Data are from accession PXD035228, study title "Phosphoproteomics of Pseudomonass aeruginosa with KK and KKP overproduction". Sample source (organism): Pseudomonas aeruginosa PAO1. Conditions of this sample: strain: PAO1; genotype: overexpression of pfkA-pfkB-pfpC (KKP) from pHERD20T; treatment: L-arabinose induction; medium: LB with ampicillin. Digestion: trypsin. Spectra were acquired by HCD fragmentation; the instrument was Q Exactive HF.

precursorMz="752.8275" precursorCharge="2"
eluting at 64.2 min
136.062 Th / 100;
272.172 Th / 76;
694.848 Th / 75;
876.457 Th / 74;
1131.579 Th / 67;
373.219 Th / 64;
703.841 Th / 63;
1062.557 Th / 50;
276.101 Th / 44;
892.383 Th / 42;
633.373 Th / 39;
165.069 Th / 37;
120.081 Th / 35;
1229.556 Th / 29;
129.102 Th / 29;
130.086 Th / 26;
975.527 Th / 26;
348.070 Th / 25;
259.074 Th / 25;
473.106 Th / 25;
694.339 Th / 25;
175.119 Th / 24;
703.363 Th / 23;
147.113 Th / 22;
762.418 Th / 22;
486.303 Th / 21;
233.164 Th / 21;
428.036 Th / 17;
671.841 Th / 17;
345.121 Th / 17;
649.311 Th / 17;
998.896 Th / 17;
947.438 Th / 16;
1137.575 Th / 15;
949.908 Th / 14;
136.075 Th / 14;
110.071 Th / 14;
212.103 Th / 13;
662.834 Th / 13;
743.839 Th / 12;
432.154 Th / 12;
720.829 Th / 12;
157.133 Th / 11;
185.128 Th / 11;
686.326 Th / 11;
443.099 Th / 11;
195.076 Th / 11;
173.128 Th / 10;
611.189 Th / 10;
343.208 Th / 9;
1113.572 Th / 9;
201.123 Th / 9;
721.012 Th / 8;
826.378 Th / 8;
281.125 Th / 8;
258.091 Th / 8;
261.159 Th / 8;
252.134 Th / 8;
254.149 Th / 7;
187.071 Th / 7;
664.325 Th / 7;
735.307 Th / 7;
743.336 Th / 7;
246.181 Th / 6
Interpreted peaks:
175.119  y1
272.172  y2
373.219  y3
486.303  y4
633.373  y5
762.418  y6
876.457  y7
975.527  y8
1062.557  y9
1229.556  y10
276.101  b2
443.099  b3
1131.579  y10-H3PO4
212.103  b2-CH4SO
258.091  b2-H2O
259.074  b2-NH3
345.121  b3-H3PO4
432.154  b4-H3PO4
611.189  b5-H2O
703.841  precursor-H3PO4^2+
720.829  precursor-CH4SO^2+
233.164  internal FL-CO
261.159  internal FL
120.081  imm. F
Plausible peptides:
* M[+15.9949]QS[+79.9663]SVNEFLTPR - high, 99%
Formula: C60H98N17O24PS; Theoretical neutral mass: 1503.6429 Da; Share of listed intensity explained: 51%; Backbone bonds with an ion: 10 of 11; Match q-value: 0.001; Neutral mass: 1503.640 Da; Order not shown by the fragments: M1-Q2